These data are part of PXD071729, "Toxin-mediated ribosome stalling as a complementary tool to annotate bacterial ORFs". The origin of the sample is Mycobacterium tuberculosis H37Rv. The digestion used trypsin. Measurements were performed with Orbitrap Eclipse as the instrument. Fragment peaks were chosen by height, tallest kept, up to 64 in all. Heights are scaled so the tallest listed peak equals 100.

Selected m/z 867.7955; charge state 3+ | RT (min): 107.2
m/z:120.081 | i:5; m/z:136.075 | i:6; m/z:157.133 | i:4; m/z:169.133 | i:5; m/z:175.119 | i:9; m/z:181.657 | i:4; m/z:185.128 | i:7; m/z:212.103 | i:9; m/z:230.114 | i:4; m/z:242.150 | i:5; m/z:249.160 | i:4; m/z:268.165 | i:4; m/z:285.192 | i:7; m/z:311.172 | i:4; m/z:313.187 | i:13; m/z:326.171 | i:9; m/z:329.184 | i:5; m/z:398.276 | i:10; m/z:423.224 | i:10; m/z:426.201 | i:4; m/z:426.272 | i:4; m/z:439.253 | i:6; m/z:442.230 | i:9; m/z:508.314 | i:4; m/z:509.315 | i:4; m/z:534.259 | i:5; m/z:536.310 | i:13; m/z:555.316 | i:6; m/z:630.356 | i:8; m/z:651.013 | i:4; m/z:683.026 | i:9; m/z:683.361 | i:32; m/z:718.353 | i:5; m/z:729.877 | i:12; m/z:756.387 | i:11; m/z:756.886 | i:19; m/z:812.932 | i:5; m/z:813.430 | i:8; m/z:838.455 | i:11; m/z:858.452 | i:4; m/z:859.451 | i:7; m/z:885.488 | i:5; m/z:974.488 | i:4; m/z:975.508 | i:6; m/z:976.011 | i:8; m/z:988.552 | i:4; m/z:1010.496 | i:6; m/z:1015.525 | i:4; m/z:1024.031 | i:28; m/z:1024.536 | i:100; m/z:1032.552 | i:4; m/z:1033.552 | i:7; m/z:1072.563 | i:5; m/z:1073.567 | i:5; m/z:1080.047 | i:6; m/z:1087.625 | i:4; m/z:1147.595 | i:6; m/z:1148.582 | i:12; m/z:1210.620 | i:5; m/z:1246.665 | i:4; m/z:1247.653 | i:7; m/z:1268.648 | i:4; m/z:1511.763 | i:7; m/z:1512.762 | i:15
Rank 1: LAAGIEPPVELPFGSLGDAHGLAVDR (confidence 90%)
Modified residues: none | Chemical formula: C117H185N31O36 | Matched intensity: 42% | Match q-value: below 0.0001 | Precursor neutral mass: 2600.365 Da
Matched peaks:
* 120.081 = imm F
* 157.133 = a2
* 175.119 = y1
* 185.128 = b2
* 242.150 = AGI internal
* 285.192 = a4
* 313.187 = b4
* 326.171 = PVE internal
* 398.276 = a5
* 423.224 = EPPV internal
* 426.272 = b5
* 439.253 = PVEL internal
* 536.310 = PPVEL internal
* 555.316 = b6
* 630.356 = y6
* 756.387 = y15 2+
* 756.886 = y15 2+ isotope
* 812.932 = y16 2+
* 813.430 = y16 2+ isotope
* 838.455 = y8
* 975.508 = y19 2+
* 976.011 = y19 2+ isotope
* 1010.496 = y10
* 1015.525 = y20-NH3 2+
* 1024.031 = y20 2+
* 1080.047 = y21-NH3 2+
* 1210.620 = y12
* 1511.763 = y15